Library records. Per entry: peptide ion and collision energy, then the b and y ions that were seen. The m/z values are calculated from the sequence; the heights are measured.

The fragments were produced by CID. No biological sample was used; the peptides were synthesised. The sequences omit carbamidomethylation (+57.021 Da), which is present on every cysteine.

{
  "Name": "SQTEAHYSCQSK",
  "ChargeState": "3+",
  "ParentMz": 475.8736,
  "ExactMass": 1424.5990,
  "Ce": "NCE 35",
  "ions": [[147.113, 1, "y1"], [216.098, 9, "b2"], [234.145, 1, "y2"], [305.137, 1, "y5++"], [317.146, 1, "b3"], [327.646, 1, "b6++"], [362.203, 1, "y3"], [386.668, 2, "y6++"], [409.177, 1, "b7++"], [446.188, 1, "b4"], [452.693, 2, "b8++"], [455.198, 3, "y7++"], [490.716, 9, "y8++"], [517.225, 1, "b5"], [522.234, 1, "y4"], [532.709, 1, "b9++"], [555.238, 7, "y9++"], [596.738, 7, "b10++"], [605.761, 100, "y10++"], [609.266, 2, "y5"], [640.254, 1, "b11++"], [654.284, 1, "b6"], [669.791, 1, "y11++"], [772.329, 2, "y6"], [817.348, 1, "b7"], [904.380, 1, "b8"], [909.388, 1, "y7"], [980.425, 1, "y8"], [1064.410, 1, "b9"], [1109.468, 1, "y9"]]
}

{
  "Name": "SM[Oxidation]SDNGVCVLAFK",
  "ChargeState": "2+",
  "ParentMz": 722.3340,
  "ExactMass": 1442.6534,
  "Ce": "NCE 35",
  "ions": [[235.075, 15, "b2"], [294.181, 35, "y2"], [322.107, 5, "b3"], [365.218, 55, "y3"], [369.204, 1, "y6++"], [418.739, 1, "y7++"], [437.134, 13, "b4"], [447.249, 1, "y8++"], [478.302, 52, "y4"], [504.271, 3, "y9++"], [551.177, 16, "b5"], [577.371, 18, "y5"], [605.300, 9, "y11++"], [608.198, 9, "b6"], [678.818, 8, "y12++"], [707.266, 21, "b7"], [737.401, 89, "y6"], [836.470, 17, "y7"], [867.297, 7, "b8"], [893.491, 48, "y8"], [966.366, 14, "b9"], [1007.534, 37, "y9"], [1079.450, 28, "b10"], [1122.561, 21, "y10"], [1150.487, 26, "b11"], [1209.593, 100, "y11"], [1297.555, 24, "b12"], [1356.629, 1, "y12"]]
}

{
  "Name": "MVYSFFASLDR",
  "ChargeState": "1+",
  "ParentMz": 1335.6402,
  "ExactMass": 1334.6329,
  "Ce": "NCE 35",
  "ions": [[394.180, 7, "b3"], [490.262, 32, "y4"], [561.299, 43, "y5"], [628.280, 11, "b5"], [708.367, 44, "y6"], [775.348, 52, "b6"], [846.385, 37, "b7"], [855.436, 73, "y7"], [933.417, 32, "b8"], [942.468, 100, "y8"], [1046.502, 24, "b9"], [1105.531, 73, "y9"], [1161.529, 45, "b10"], [1204.600, 31, "y10"]]
}

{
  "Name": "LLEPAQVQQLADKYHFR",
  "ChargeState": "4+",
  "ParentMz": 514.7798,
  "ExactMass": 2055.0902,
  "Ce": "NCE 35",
  "ions": [[175.119, 1, "y1"], [227.175, 100, "b2"], [230.127, 1, "y3++"], [312.828, 1, "y7+++"], [322.187, 2, "y2"], [350.522, 1, "y8+++"], [356.218, 34, "b3"], [375.706, 32, "y5++"], [393.209, 2, "y9+++"], [433.219, 3, "y6++"], [435.895, 6, "y10+++"], [453.271, 2, "b4"], [459.246, 4, "y3"], [468.918, 31, "y11+++"], [524.308, 6, "b5"], [525.280, 12, "y8++"], [535.283, 19, "y13+++"], [578.977, 2, "b15+++"], [589.309, 24, "y9++"], [622.310, 5, "y4"], [648.343, 75, "y16+++"], [652.366, 18, "b6"], [653.339, 47, "y10++"], [702.873, 42, "y11++"], [750.405, 1, "y5"], [751.435, 5, "b7"], [766.902, 11, "y12++"], [799.433, 1, "b14++"], [802.421, 9, "y13++"], [850.947, 35, "y14++"], [865.432, 1, "y6"], [879.493, 1, "b8"], [936.469, 1, "y7"], [941.497, 1, "b16++"], [1007.552, 1, "b9"], [1191.673, 1, "b11"]]
}

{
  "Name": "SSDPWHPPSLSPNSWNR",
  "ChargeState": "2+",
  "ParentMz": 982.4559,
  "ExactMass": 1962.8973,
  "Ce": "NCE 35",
  "ions": [[289.162, 1, "y2"], [290.098, 1, "b3"], [387.151, 1, "b4"], [475.241, 1, "y3"], [487.246, 1, "y8++"], [496.217, 1, "b9++"], [562.273, 2, "y4"], [573.230, 2, "b5"], [579.289, 1, "y10++"], [596.275, 1, "b11++"], [627.815, 7, "y11++"], [676.316, 1, "y5"], [696.344, 12, "y12++"], [710.289, 27, "b6"], [745.339, 2, "b14++"], [773.369, 4, "y6"], [789.384, 1, "y13++"], [807.342, 2, "b7"], [837.910, 46, "y14++"], [838.379, 65, "b15++"], [860.401, 5, "y7"], [895.400, 4, "b16++"], [895.424, 4, "y15++"], [904.395, 1, "b8"], [973.485, 8, "y8"], [991.427, 1, "b9"], [1060.517, 2, "y9"], [1104.511, 2, "b10"], [1157.570, 7, "y10"], [1191.543, 2, "b11"], [1254.623, 100, "y11"], [1288.596, 1, "b12"], [1391.682, 2, "y12"], [1402.639, 1, "b13"], [1489.671, 1, "b14"], [1577.761, 1, "y13"], [1674.814, 1, "y14"], [1675.750, 1, "b15"], [1789.793, 1, "b16"], [1789.840, 1, "y15"]]
}

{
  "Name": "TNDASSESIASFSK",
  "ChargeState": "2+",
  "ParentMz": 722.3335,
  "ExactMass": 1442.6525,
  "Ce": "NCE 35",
  "ions": [[216.098, 7, "b2"], [234.145, 7, "y2"], [331.125, 24, "b3"], [370.203, 1, "y7++"], [381.213, 18, "y3"], [402.162, 19, "b4"], [468.245, 55, "y4"], [478.240, 1, "y9++"], [489.194, 10, "b5"], [521.756, 2, "y10++"], [539.282, 55, "y5"], [557.275, 2, "y11++"], [576.226, 5, "b6"], [614.788, 3, "y12++"], [652.366, 21, "y6"], [671.810, 5, "y13++"], [705.269, 28, "b7"], [739.398, 46, "y7"], [792.301, 3, "b8"], [868.441, 31, "y8"], [905.385, 10, "b9"], [955.473, 69, "y9"], [976.422, 14, "b10"], [1042.505, 100, "y10"], [1063.454, 5, "b11"], [1113.542, 37, "y11"], [1210.522, 9, "b12"], [1228.569, 45, "y12"], [1297.554, 4, "b13"], [1342.612, 1, "y13"]]
}

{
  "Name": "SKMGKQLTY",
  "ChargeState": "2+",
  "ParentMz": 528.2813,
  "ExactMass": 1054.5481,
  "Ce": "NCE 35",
  "ions": [[182.081, 10, "y1"], [216.134, 32, "b2"], [266.649, 1, "b5++"], [283.129, 22, "y2"], [347.175, 18, "b3"], [387.221, 3, "b7++"], [396.213, 3, "y3"], [404.196, 6, "b4"], [420.718, 2, "y7++"], [437.744, 63, "b8++"], [484.765, 9, "y8++"], [532.291, 1, "b5"], [652.366, 4, "y5"], [660.350, 8, "b6"], [709.388, 39, "y6"], [773.434, 32, "b7"], [840.428, 100, "y7"], [874.482, 14, "b8"], [968.523, 1, "y8"]]
}

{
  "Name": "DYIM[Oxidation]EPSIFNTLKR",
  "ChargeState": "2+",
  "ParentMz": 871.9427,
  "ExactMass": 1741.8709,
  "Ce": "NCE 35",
  "ions": [[279.098, 5, "b2"], [303.214, 1, "y2"], [392.182, 7, "b3"], [416.298, 1, "y3"], [446.274, 1, "y7++"], [489.790, 1, "y8++"], [517.346, 3, "y4"], [538.317, 8, "y9++"], [539.217, 7, "b4"], [602.838, 1, "y10++"], [631.389, 6, "y5"], [668.260, 7, "b5"], [676.356, 18, "y11++"], [732.898, 17, "y12++"], [765.312, 1, "b6"], [778.457, 17, "y6"], [814.429, 35, "y13++"], [852.344, 1, "b7"], [891.541, 3, "y7"], [965.428, 2, "b8"], [978.573, 5, "y8"], [1075.626, 100, "y9"], [1112.497, 1, "b9"], [1204.668, 22, "y10"], [1226.540, 1, "b10"], [1327.588, 1, "b11"], [1351.704, 9, "y11"], [1440.672, 1, "b12"], [1464.788, 1, "y12"], [1568.766, 1, "b13"]]
}

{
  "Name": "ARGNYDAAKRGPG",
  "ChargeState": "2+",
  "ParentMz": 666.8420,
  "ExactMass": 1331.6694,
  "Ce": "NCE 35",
  "ions": [[228.146, 4, "b2"], [230.114, 2, "y3"], [285.167, 1, "b3"], [339.154, 1, "b6++"], [386.209, 11, "y8++"], [386.215, 11, "y4"], [399.210, 2, "b4"], [410.191, 1, "b8++"], [467.741, 1, "y9++"], [514.310, 6, "y5"], [524.762, 3, "y10++"], [552.289, 42, "b10++"], [553.273, 12, "y11++"], [562.273, 5, "b5"], [580.800, 9, "b11++"], [585.347, 6, "y6"], [629.326, 8, "b12++"], [631.323, 7, "y12++"], [656.384, 83, "y7"], [677.300, 100, "b6"], [748.337, 3, "b7"], [771.411, 6, "y8"], [819.374, 10, "b8"], [934.474, 4, "y9"], [947.469, 15, "b9"], [1048.517, 3, "y10"], [1103.570, 1, "b10"], [1105.538, 22, "y11"]]
}

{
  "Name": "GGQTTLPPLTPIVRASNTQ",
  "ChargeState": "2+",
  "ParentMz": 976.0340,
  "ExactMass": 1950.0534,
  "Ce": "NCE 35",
  "ions": [[344.156, 1, "b4"], [362.167, 1, "y3"], [445.204, 1, "b5"], [449.199, 1, "y4"], [493.275, 1, "y9++"], [520.236, 1, "y5"], [558.288, 10, "b6"], [600.341, 1, "y11++"], [648.867, 1, "y12++"], [655.341, 1, "b7"], [676.337, 4, "y6"], [697.394, 54, "y13++"], [716.420, 1, "b14++"], [752.394, 1, "b8"], [753.936, 4, "y14++"], [775.406, 1, "y7"], [795.454, 1, "b16++"], [804.459, 1, "y15++"], [852.476, 3, "b17++"], [854.983, 2, "y16++"], [865.478, 4, "b9"], [888.490, 1, "y8"], [902.999, 7, "b18++"], [947.523, 2, "y18++"], [966.525, 5, "b10"], [985.543, 15, "y9"], [1063.578, 1, "b11"], [1086.590, 8, "y10"], [1176.662, 1, "b12"], [1199.674, 1, "y11"], [1275.731, 2, "b13"], [1296.727, 4, "y12"], [1393.780, 100, "y13"], [1431.832, 1, "b14"], [1502.869, 1, "b15"], [1506.864, 4, "y14"], [1589.901, 1, "b16"], [1607.911, 1, "y15"], [1703.944, 1, "b17"], [1708.959, 1, "y16"], [1804.992, 1, "b18"]]
}

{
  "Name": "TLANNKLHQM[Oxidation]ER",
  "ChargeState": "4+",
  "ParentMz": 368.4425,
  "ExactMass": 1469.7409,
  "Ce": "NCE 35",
  "ions": [[175.119, 1, "y1"], [215.139, 5, "b2"], [226.102, 1, "y3++"], [286.176, 1, "b3"], [290.131, 1, "y4++"], [298.171, 1, "b8+++"], [304.162, 1, "y2"], [319.836, 1, "y7+++"], [340.858, 1, "b9+++"], [357.850, 1, "y8+++"], [378.224, 1, "b7++"], [389.869, 1, "b10+++"], [395.865, 1, "y9+++"], [400.219, 1, "b4"], [415.203, 1, "y6++"], [419.544, 100, "y10+++"], [432.884, 1, "b11+++"], [446.754, 1, "b8++"], [451.197, 1, "y3"], [457.238, 23, "y11+++"], [479.250, 1, "y7++"], [514.262, 1, "b5"], [536.272, 1, "y8++"], [579.255, 1, "y4"], [593.293, 1, "y9++"], [628.812, 1, "y10++"], [755.441, 1, "b7"]]
}

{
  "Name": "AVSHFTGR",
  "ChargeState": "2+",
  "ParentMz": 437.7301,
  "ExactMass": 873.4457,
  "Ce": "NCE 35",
  "ions": [[171.113, 5, "b2"], [175.119, 4, "y1"], [198.106, 1, "b4++"], [232.140, 1, "y2"], [240.632, 1, "y4++"], [258.145, 3, "b3"], [309.161, 29, "y5++"], [322.164, 2, "b6++"], [333.188, 14, "y3"], [350.674, 3, "b7++"], [352.677, 100, "y6++"], [395.204, 8, "b4"], [402.212, 11, "y7++"], [480.257, 31, "y4"], [542.272, 9, "b5"], [617.315, 12, "y5"], [643.320, 1, "b6"], [700.341, 3, "b7"], [704.347, 29, "y6"], [803.416, 1, "y7"]]
}

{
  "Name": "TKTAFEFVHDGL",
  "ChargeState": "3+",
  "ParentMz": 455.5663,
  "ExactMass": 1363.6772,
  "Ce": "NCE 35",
  "ions": [[132.102, 1, "y1"], [166.102, 1, "b3++"], [189.123, 1, "y2"], [201.621, 1, "b4++"], [221.108, 1, "y4++"], [230.150, 9, "b2"], [270.642, 3, "y5++"], [275.155, 17, "b5++"], [304.150, 5, "y3"], [339.676, 100, "b6++"], [344.177, 84, "y6++"], [402.235, 8, "b4"], [408.698, 12, "y7++"], [413.211, 34, "b7++"], [441.209, 21, "y4"], [462.745, 1, "b8++"], [482.232, 7, "y8++"], [531.274, 16, "b9++"], [540.278, 65, "y5"], [549.303, 23, "b5"], [568.275, 17, "y10++"], [588.788, 6, "b10++"], [617.299, 46, "b11++"], [632.322, 6, "y11++"], [678.346, 42, "b6"], [687.346, 99, "y6"], [816.389, 13, "y7"], [825.414, 4, "b7"], [924.483, 1, "b8"], [963.457, 1, "y8"], [1061.542, 1, "b9"]]
}